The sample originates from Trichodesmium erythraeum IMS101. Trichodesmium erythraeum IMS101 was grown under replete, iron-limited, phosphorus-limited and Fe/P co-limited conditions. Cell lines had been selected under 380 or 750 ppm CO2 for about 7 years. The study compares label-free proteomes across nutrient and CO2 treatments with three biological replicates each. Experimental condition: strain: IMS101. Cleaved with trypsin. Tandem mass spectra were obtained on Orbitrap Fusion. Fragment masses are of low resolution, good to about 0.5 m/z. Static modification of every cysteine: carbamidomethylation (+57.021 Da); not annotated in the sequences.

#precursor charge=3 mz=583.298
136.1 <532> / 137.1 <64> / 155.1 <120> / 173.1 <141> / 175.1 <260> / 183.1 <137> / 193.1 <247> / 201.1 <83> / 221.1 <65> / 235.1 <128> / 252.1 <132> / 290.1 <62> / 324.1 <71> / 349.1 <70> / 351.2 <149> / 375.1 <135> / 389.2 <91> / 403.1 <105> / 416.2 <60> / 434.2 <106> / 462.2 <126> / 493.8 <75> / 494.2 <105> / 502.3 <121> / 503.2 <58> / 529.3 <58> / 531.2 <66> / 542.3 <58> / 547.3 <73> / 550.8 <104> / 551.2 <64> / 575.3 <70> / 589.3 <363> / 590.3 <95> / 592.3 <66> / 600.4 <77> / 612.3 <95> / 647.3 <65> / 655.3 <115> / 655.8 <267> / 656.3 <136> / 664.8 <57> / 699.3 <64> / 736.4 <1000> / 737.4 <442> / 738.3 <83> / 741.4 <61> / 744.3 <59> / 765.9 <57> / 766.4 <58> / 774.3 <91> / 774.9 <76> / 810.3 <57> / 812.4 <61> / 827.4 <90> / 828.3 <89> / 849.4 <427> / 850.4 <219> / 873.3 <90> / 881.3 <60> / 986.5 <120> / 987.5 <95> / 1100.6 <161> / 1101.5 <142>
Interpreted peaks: 175.1 = y1 +R | 290.1 = y2 +D | 389.2 = y3 +V | 502.3 = y4 +L | 589.3 = y5 +S | 736.4 = y6 +F | 849.4 = y7 +I | 986.5 = y8 +H | 494.2 = y8 2+ | 1100.6 = y9 +N | 550.8 = y9 2+ | 600.4 = y10 2+ +V | 664.8 = y11 2+ +Q | 774.3 = y13 2+ +GY | 201.1 = b2 +EA | 416.2 = y7-H2O 2+ | 183.1 = b2-H2O | 403.1 = b4-H2O | 531.2 = b5-H2O | 744.3 = b7-H2O | 881.3 = b8-H2O | 173.1 = a2 | 136.1 = imm. Y | 590.3 = y5 13C | 737.4 = y6 13C | 850.4 = y7 13C | 987.5 = y8 13C | 1101.5 = y9 13C
Putative IDs:
* EAGYQVNHIFSLVDR (0.99)
Formula: C78H118N22O24
Monoisotopic mass: 1746.8689 Da
Matched intensity: 61%
Bonds covered: 12 of 14
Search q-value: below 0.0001
From protein: Orotate phosphoribosyltransferase (pyrE, Q112A1)
Taxon: Trichodesmium erythraeum
Neutral mass: 1746.872 Da
Order not fixed by the main ion series: E1-A2, G3-Y4